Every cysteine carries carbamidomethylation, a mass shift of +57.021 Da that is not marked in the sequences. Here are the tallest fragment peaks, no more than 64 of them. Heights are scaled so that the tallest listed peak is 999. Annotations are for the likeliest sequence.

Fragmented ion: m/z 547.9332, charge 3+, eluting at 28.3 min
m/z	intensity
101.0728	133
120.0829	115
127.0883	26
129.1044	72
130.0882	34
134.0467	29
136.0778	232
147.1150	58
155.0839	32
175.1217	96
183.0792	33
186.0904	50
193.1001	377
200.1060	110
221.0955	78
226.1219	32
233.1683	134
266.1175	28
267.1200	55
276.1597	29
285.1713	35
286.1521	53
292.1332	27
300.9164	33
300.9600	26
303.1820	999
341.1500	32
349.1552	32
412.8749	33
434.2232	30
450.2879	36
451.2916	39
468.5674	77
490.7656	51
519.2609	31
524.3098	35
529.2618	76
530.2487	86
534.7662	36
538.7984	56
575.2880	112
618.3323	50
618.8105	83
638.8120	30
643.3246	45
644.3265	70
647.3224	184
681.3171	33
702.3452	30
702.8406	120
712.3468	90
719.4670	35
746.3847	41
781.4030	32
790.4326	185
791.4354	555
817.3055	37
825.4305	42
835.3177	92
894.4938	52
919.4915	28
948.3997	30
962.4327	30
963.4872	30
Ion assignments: 147.1150 [y1]; 276.1597 [y2]; 575.2880 [y5]; 712.3468 [y6]; 825.4305 [y7]; 534.7662 [y9 2+]; 618.8105 [y11 2+]; 647.3224 [y12 2+]; 221.0955 [b2]; 349.1552 [b3]; 129.1044 [y1-H2O]; 130.0882 [y1-NH3]; 638.8120 [y12-NH3 2+]; 702.3452 [y13-H2O 2+]; 702.8406 [y13-NH3 2+]; 193.1001 [a2]; 226.1219 [internal-GPA]; 101.0728 [immonium Q]; 136.0778 [immonium Y]
Proposed sequence: GYQGPANELHGNQEK
Confidence in the match: 99%
Elemental formula: C69H104N22O25 | Explained intensity: 32% | Protein match: beta-glucosidase (CNY62_02925, A0A291KE00) | Position in protein: 171-185 | Protein's organism: Brochothrix thermosphacta | Precursor neutral mass: 1640.778 Da

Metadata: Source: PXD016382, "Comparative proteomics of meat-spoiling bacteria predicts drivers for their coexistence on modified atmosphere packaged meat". Recorded for this sample: material: bacterial cells; medium: meat simulation medium; time: exponential growth phase. Peptides were produced with trypsin as the protease. The mass spectrometer used was Q Exactive HF-X, with HCD as the fragmentation method.